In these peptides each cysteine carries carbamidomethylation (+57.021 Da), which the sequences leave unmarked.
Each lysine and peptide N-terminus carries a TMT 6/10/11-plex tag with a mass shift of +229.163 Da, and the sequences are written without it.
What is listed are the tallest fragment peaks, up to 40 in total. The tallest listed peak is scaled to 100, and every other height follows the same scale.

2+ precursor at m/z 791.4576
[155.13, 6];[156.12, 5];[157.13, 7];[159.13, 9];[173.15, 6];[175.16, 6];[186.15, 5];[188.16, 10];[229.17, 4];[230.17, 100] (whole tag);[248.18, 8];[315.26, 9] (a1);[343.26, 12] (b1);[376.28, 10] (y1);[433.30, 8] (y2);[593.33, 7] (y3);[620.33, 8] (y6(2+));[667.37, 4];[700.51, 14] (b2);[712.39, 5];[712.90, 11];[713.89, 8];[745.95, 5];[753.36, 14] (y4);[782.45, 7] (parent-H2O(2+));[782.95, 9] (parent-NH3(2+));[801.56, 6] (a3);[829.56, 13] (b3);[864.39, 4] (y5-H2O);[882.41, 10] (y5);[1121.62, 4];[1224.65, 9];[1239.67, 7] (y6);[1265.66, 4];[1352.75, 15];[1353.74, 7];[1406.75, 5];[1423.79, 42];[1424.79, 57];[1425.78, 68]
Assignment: LKECCGK
Probability correct: 0.99
Could also be: none found
Formula: C59[13C]12H123N14[15N]3O18S2 | Calculated monoisotopic mass: 1580.8987 Da | Precursor error: +1.2 ppm | Bonds covered: 6 of 6 | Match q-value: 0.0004 | From protein: Albumin (ALB, P49064) | Taxon: Felis catus | Neutral mass: 1580.901 Da | Order not shown by the fragments: none

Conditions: Organism: Felis catus. Proteolysis was carried out with trypsin. Spectra were acquired on Q Exactive.